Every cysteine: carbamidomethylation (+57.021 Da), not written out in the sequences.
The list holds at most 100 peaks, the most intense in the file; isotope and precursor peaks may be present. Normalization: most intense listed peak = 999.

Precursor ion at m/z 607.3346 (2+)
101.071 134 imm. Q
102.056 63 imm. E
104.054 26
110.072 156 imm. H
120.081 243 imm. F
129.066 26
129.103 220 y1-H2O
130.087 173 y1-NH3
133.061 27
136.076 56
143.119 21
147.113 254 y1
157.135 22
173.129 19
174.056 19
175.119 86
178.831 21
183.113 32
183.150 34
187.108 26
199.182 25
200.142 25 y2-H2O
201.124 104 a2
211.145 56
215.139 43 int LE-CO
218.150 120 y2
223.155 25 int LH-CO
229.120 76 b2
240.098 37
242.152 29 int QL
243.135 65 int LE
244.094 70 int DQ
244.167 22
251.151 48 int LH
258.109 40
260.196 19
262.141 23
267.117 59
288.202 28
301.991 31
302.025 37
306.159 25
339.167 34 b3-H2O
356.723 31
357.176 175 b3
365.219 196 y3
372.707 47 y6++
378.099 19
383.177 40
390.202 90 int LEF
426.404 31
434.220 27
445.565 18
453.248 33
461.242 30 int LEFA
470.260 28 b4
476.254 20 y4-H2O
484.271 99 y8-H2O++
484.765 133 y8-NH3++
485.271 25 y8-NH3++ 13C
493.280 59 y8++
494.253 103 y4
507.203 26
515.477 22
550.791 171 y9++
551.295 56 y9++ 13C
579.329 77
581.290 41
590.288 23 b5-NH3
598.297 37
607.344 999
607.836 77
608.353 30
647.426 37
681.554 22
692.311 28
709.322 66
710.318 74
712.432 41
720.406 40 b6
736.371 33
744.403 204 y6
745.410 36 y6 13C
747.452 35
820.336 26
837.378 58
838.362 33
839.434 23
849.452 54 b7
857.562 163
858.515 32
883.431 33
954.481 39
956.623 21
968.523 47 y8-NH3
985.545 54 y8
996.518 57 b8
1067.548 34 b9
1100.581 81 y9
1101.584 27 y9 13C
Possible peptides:
1. IDQLHLEFAK (confidence 99%)
PTMs: none | Elemental formula: C56H88N14O16 | Mass error: +3.6 ppm | Matched intensity: 55% | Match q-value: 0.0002 | Taxon: Homo sapiens | Stretches of unproven order: H5-L6

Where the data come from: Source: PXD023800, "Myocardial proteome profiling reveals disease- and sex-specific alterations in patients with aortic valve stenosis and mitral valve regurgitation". The specimen is from Homo sapiens. Experimental condition: run type: pooled QC; method: Q Exactive HF-X, label-free data-dependent acquisition, unfractionated. The peptides come from proteins digested with trypsin. The experiment used HCD for fragmentation.